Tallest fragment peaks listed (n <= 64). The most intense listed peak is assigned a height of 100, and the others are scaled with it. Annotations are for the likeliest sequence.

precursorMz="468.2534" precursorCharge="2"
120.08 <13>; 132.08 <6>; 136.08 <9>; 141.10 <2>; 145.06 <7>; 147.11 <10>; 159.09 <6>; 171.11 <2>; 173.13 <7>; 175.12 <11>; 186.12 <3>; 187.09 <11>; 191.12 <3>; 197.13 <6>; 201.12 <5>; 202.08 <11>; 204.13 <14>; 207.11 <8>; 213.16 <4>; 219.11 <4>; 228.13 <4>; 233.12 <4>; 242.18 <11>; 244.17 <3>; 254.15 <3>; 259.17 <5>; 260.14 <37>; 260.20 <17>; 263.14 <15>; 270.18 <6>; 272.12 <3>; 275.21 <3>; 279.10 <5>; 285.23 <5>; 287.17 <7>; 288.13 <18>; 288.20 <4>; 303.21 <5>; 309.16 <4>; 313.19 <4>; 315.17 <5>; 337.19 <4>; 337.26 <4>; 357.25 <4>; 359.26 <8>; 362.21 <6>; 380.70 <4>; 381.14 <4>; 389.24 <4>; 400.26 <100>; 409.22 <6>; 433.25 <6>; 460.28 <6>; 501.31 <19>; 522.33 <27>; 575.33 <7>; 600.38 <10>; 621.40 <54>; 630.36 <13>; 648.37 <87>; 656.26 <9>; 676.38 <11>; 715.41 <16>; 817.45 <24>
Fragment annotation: 147.11 y1 +K, 204.13 y2 +G, 303.21 y3 +V, 400.26 y4 +P, 501.31 y5 +T, 648.37 y6 +F, 288.13 b2 +TW, 186.12 y2-H2O, 630.36 y6-H2O, 409.22 y7-NH3^2, 260.14 a2, 197.13 int. PV, 254.15 int. PVG, 120.08 Imm-F, 159.09 Imm-W
Peptide call: TWFTPVGK
Estimated probability: 0.99
Mods: none
Calculated monoisotopic mass: 934.4913 Da
Error: +1.1 ppm
Explained intensity: 46%
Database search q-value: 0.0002
From protein: ATP synthase subunit b', chloroplastic (ATPF2, A8J785)
Taxon: Chlamydomonas reinhardtii
Precursor neutral mass: 934.492 Da
Probable co-eluting peptide: SGGLVYVLK [z=2] - 145.06 b2, 202.08 b3, 260.20 y2, 315.17 b4, 359.26 y3, 522.33 y4, 621.40 y5

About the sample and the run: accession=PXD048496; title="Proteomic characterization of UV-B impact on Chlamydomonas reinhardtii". The sample under study is from Chlamydomonas reinhardtii. Sample details: material: cells, membrane-enriched pellet; treatment: UV-B; time: 16 h; medium: High Salt Medium. Enzymatic digestion was performed using trypsin. The instrument was Q Exactive HF.